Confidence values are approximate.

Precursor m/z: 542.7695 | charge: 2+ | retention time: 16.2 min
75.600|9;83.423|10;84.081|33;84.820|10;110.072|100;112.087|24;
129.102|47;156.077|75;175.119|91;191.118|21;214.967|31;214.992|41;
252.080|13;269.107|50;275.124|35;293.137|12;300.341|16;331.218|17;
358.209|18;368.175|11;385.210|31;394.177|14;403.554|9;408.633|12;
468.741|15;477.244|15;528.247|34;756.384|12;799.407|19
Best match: MHVEQERR
Estimated probability: 95%
Other contenders: none close
PTMs: none
Monoisotopic mass: 1083.5244 Da
Error: +0.1 ppm
Species: Mus musculus
Observed mass: 1083.524 Da
Peaks accounted for: {"110.072": "H immonium", "112.087": "R-NH3 immonium", "175.119": "y1", "269.107": "b2", "331.218": "y2", "368.175": "b3", "468.741": "y7-NH3++", "477.244": "y7++", "799.407": "y6-NH3"}

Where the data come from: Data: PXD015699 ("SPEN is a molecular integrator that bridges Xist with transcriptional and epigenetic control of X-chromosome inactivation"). The material is from Mus musculus. Conditions of this sample: material: nuclear extract; extract: GFP-trap immunoprecipitate. Peptides were generated by digestion with trypsin. Run on Q Exactive HF-X, fragmented with HCD.